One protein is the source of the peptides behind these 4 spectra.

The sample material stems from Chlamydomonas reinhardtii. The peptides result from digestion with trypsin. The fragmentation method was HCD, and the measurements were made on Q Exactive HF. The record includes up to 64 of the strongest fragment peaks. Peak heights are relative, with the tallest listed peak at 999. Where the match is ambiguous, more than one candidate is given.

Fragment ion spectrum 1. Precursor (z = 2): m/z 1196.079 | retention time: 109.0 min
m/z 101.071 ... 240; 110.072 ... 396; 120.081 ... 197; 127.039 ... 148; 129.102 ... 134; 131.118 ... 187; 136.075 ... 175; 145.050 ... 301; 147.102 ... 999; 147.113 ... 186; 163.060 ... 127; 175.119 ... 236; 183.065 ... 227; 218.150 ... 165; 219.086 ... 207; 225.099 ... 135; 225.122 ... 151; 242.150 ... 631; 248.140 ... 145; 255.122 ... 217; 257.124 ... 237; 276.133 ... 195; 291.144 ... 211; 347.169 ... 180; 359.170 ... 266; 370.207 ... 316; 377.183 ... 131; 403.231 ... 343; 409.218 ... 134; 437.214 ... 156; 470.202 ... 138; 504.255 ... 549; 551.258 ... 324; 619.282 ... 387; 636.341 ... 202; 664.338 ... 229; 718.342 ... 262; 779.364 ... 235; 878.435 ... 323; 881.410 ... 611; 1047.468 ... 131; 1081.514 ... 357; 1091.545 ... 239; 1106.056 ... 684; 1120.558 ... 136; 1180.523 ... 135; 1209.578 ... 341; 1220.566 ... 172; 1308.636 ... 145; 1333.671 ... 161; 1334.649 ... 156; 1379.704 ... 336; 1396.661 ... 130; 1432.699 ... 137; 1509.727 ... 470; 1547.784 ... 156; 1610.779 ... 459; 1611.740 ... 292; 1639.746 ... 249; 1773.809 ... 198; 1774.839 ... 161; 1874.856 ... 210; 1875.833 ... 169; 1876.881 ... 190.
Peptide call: LQQFTYTGGSVQSIYVDNTNR
Reliability: 0.99
Peak annotations: {"imm. Q": 101.071, "imm. F": 120.081, "imm. Y": 136.075, "y1": 175.119, "b2-17": 225.122, "b2": 242.150, "internal QFT-18": 359.170, "b3": 370.207, "internal QFT": 377.183, "y4": 504.255, "y5": 619.282, "y6": 718.342, "y16-18(2+)": 878.435, "y7": 881.410, "y9": 1081.514, "y10": 1209.578, "y11": 1308.636, "y14": 1509.727, "y15": 1610.779, "y16": 1773.809, "y17": 1874.856}

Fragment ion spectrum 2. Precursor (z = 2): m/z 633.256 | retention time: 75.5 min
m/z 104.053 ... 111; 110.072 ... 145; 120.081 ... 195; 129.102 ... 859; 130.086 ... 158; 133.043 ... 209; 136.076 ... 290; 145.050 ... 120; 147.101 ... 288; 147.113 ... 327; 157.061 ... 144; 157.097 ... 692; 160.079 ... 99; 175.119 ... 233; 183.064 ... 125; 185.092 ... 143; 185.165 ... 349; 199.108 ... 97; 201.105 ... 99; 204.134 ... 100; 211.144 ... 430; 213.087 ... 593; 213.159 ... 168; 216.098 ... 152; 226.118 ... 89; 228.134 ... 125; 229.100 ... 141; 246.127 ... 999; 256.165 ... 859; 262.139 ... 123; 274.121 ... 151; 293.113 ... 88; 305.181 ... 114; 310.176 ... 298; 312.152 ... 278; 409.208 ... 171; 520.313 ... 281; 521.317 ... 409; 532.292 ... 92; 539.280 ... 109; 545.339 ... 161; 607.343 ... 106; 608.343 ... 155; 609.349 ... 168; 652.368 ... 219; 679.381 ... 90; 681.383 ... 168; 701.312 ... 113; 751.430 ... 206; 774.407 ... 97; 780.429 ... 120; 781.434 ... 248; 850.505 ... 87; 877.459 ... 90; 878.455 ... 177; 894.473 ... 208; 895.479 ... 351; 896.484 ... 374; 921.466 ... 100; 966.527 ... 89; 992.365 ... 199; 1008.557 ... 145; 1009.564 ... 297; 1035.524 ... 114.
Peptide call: C[Carbamidomethyl]IC[Carbamidomethyl]MYEFDK
Reliability: 0.99
Peak annotations: {"imm. M": 104.053, "imm. F": 120.081, "y1-18": 129.102, "y1-17": 130.086, "a1": 133.043, "imm. Y": 136.076, "y1": 147.113, "a2": 246.127, "y2": 262.139, "b2": 274.121, "y3": 409.208, "y5": 701.312}

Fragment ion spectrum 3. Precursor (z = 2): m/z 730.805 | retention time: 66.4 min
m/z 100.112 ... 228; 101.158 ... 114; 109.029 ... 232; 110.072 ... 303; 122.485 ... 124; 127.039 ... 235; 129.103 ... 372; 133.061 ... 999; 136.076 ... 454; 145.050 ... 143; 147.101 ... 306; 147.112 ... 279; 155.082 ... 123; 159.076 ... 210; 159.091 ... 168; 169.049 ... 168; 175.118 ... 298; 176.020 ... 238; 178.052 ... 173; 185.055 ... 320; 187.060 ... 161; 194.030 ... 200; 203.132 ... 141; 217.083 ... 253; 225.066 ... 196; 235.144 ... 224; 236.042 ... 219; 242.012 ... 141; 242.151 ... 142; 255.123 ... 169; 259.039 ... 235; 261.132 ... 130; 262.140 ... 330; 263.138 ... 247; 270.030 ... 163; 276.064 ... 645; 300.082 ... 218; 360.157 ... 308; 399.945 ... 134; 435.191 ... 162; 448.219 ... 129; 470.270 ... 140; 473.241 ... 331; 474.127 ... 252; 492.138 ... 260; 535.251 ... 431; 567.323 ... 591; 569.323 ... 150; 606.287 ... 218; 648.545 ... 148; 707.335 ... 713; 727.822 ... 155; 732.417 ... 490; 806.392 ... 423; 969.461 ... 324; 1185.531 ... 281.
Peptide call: DC[Carbamidomethyl]DTYVTASWDK
Reliability: 0.99
Peak annotations: {"y1-18": 129.103, "imm. Y": 136.076, "y1": 147.112, "imm. W": 159.091, "y2": 262.140, "b2": 276.064, "y3": 448.219, "b4-18": 474.127, "b4": 492.138, "y4": 535.251, "y5": 606.287, "y6": 707.335, "y8": 969.461, "y10": 1185.531}

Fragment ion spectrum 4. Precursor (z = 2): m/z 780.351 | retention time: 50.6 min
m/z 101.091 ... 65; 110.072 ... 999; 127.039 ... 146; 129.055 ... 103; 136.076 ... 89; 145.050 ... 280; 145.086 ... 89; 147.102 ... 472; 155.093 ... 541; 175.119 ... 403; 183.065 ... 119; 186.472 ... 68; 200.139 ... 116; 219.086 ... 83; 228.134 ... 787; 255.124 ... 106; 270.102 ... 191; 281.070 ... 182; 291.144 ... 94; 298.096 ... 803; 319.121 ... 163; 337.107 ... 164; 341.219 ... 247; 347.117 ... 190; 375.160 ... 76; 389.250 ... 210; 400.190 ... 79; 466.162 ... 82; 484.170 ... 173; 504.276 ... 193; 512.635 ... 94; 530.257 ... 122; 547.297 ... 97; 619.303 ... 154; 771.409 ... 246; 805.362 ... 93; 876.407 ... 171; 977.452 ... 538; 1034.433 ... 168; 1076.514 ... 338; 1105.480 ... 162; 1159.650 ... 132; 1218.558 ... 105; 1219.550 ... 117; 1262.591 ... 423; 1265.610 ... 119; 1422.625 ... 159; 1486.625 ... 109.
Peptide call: HC[Carbamidomethyl]WVTAADDDTIR
Reliability: 0.99
Peak annotations: {"imm. H": 110.072, "y1": 175.119, "a2": 270.102, "b2": 298.096, "internal C[Carbamidomethyl]W-28": 319.121, "internal C[Carbamidomethyl]W": 347.117, "y3": 389.250, "b3-18": 466.162, "b3": 484.170, "y4": 504.276, "y10-17(2+)": 530.257, "y5": 619.303, "y7": 805.362, "y8": 876.407, "y9": 977.452, "y10": 1076.514, "y11": 1262.591, "y12": 1422.625}

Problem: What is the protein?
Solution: Uncharacterized protein (CHLRE_01g032150v5, A0A2K3E6T1).

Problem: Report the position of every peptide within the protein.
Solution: CICMYEFDK (195-203), HCWVTAADDDTIR (609-621), LQQFTYTGGSVQSIYVDNTNR (630-650), DCDTYVTASWDK (690-701).

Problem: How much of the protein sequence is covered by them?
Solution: They cover 6% of the protein, 55 of its 900 residues.